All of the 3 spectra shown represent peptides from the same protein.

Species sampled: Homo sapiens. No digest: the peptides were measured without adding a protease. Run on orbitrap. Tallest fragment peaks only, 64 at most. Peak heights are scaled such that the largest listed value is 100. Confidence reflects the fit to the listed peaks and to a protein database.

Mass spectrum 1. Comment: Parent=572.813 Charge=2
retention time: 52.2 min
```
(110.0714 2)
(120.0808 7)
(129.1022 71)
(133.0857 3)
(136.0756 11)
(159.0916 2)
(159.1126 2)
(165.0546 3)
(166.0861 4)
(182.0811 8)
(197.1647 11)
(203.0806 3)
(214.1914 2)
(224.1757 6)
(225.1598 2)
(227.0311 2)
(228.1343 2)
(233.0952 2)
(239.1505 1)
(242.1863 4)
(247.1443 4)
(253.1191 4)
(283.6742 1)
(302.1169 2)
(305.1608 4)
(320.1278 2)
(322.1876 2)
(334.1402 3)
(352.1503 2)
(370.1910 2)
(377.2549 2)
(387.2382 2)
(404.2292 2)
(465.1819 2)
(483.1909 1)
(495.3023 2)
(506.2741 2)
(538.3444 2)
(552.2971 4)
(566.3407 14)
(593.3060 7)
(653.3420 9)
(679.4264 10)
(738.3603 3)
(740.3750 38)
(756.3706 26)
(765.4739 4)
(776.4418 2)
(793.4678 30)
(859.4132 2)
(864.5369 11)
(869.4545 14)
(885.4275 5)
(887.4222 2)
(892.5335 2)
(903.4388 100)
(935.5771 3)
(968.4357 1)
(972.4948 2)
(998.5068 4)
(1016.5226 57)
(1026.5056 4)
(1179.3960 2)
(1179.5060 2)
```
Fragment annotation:
ion	m/z
y1	166.0861
y2	322.1876
y4	552.2971
y5	653.3420
y6	740.3750
y7	903.4388
y8	1016.5226
b2	242.1863
y2-NH3	305.1608
y3-NH3	404.2292
y7-H2O	885.4275
y8-H2O	998.5068
b2-H2O	224.1757
b2-NH3	225.1598
b3-H2O	387.2382
a2	214.1914
a3	377.2549
int TM	233.0952
int STM-H2O	302.1169
int STM	320.1278
int YST-H2O	334.1402
int YST	352.1503
int YSTM	483.1909
imm F	120.0808
imm Y	136.0756
Best match: KLYSTMVRF - high
Likely also present: RQPLALNVAY, charge 2, m/z 572.83; its peaks: y1 182.0811, y2 253.1191, b4 495.3023, b5 566.3407, b6 679.4264, b7 793.4678, b8 892.5335

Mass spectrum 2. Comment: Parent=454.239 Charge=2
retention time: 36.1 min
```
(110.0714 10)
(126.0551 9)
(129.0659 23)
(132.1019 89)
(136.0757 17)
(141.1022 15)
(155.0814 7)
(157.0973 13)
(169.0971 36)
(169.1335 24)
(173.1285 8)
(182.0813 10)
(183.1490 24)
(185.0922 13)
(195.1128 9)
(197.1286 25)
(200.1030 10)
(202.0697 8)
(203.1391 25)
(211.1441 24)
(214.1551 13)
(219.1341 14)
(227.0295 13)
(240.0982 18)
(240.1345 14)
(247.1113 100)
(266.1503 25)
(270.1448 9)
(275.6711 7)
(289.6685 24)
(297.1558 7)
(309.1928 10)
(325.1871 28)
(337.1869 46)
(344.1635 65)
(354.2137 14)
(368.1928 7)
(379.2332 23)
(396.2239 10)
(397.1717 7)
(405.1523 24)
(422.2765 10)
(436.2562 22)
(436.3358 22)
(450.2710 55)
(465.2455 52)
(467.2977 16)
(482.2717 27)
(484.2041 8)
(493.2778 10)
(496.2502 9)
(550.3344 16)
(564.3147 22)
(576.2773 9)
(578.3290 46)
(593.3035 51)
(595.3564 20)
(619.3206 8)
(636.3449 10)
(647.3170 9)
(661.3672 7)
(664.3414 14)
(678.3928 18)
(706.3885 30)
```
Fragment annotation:
ion	m/z
y2	247.1113
y3	344.1635
b2	169.0971
b3	240.1345
b4	337.1869
b5	436.2562
b6	564.3147
b7	661.3672
a2	141.1022
a4	309.1928
int PAP	266.1503
int PVQ	325.1871
int APVQ	396.2239
int PAPVQ	493.2778
Best match: APAPVQPPM - high

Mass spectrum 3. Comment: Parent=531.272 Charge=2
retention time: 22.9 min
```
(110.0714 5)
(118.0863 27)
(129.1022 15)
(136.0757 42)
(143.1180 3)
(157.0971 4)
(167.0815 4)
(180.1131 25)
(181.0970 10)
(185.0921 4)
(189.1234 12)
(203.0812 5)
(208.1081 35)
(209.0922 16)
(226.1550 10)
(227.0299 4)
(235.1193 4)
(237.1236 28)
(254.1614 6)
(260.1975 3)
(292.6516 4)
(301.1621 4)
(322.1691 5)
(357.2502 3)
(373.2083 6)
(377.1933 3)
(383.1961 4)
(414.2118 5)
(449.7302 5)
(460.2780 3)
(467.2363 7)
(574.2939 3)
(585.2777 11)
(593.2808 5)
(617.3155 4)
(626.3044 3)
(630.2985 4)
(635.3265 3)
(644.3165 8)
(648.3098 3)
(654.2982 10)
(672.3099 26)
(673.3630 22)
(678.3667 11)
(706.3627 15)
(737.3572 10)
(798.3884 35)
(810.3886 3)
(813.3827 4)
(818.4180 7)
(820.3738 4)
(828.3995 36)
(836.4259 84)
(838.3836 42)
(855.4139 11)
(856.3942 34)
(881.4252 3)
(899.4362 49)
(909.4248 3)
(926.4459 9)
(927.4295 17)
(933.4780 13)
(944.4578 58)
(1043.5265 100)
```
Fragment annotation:
ion	m/z
y1	118.0863
y2	189.1234
y4	373.2083
y7	673.3630
y8	836.4259
y9	933.4780
b9	944.4578
y8-H2O	818.4180
b2-H2O	208.1081
b2-NH3	209.0922
b5-NH3	585.2777
b5-H2O(2+)	292.6516
b6-NH3	672.3099
b8-H2O	855.4139
b8-NH3	856.3942
b9-H2O	926.4459
b9-NH3	927.4295
int SP-CO	157.0971
int SP-H2O	167.0815
int SP	185.0921
int GRS	301.1621
int YGR	377.1933
imm Y	136.0757
Best match: QPYGRSPSAV - high

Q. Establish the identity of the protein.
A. AT-rich interactive domain-containing protein 1A (ARID1A, O14497).